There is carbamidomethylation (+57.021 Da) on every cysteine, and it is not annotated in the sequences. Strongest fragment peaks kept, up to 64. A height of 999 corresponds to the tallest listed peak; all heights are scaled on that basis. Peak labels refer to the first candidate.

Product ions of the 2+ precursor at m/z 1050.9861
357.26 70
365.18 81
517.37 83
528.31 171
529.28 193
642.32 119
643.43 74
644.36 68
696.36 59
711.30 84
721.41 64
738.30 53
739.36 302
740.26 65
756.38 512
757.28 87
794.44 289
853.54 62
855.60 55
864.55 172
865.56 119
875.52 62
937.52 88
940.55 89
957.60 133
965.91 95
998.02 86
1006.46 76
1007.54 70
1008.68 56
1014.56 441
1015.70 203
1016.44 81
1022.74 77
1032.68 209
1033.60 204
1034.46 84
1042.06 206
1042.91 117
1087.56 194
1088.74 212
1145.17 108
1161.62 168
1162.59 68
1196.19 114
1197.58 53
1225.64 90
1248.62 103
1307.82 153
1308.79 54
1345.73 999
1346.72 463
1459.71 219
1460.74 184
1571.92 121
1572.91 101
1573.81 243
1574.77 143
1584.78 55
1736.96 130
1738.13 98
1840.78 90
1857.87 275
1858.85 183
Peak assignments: 357.26 is y3; 365.18 is b4; 517.37 is y4; 528.31 is b5; 642.32 is b6; 721.41 is y13-H2O++; 738.30 is b7-H2O; 739.36 is b7-NH3; 740.26 is b7-NH3 M+1; 756.38 is b7; 757.28 is b7 M+1; 794.44 is y7; 853.54 is b8; 937.52 is y16++; 940.55 is b9; 957.60 is y8; 1014.56 is y9; 1015.70 is y9 M+1; 1042.06 is prec-H2O++; 1087.56 is b10; 1161.62 is y10; 1162.59 is y10 M+1; 1248.62 is y11; 1345.73 is y12; 1346.72 is y12 M+1; 1459.71 is y13; 1460.74 is y13 M+1; 1573.81 is y14; 1574.77 is y14 M+1; 1584.78 is b15; 1736.96 is y15; 1738.13 is y15 M+1; 1840.78 is b17-NH3; 1857.87 is b17; 1858.85 is b17 M+1
Proposed peptides:
#1 IGGHYNNPSFGYGGYCLPK | 99%
PTMs: only the fixed ones; Mass error: +2.5 ppm; Explained intensity: 69%; Bond coverage: 13 of 18; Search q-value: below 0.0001

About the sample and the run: Source species: Cutibacterium granulosum DSM 20700. Protease used: trypsin. Instrument: Orbitrap Fusion Lumos; fragmentation: CID. Fragment tolerance: 0.5 m/z.